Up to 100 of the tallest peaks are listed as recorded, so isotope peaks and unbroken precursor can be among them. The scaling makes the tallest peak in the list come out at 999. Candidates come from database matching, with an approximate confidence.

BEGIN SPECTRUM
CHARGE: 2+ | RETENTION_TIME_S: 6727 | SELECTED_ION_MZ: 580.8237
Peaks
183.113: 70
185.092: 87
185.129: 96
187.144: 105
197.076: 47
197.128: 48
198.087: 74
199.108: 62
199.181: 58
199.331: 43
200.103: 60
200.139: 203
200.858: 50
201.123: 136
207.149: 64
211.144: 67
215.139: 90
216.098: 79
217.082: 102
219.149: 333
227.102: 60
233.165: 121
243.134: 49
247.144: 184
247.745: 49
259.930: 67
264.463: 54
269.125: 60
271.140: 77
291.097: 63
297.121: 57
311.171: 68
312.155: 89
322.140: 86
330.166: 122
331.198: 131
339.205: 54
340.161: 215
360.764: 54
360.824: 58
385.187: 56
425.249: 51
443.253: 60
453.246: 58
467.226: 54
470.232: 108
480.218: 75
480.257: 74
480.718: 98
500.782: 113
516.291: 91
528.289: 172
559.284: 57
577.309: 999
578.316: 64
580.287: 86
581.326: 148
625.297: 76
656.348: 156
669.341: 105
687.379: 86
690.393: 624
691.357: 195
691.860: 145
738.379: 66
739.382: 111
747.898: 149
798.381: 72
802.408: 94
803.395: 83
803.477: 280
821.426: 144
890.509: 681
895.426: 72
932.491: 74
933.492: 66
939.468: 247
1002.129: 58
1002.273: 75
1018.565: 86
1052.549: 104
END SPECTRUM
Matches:
1. AAQSILPGFTR: almost certain
Molecular formula: C52H85N15O15; Share of listed intensity explained: 33%; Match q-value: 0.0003; Species: Chlorobaculum tepidum; Neutral mass: 1159.633 Da; Peptide ends: one end was not made by the enzyme; Stretches of unproven order: G8-R11
Fragment matches: y4 at 480.257, y5 at 577.309, y6 at 690.393, y7 at 803.477, y8 at 890.509, y9 at 1018.565, b3 at 271.140, y9-H2O 2+ at 500.782, b4-H2O at 340.161, b5-H2O at 453.246, y5 isotope at 578.316

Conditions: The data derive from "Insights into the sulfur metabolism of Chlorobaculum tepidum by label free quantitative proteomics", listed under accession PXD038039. The sample is from Chlorobaculum tepidum TLS. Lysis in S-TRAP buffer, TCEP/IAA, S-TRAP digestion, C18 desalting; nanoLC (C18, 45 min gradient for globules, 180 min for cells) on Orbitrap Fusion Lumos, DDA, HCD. Sample conditions: material: whole cell lysate; time: 40 hours post incubation. For digestion, trypsin was used. Fragmentation = HCD.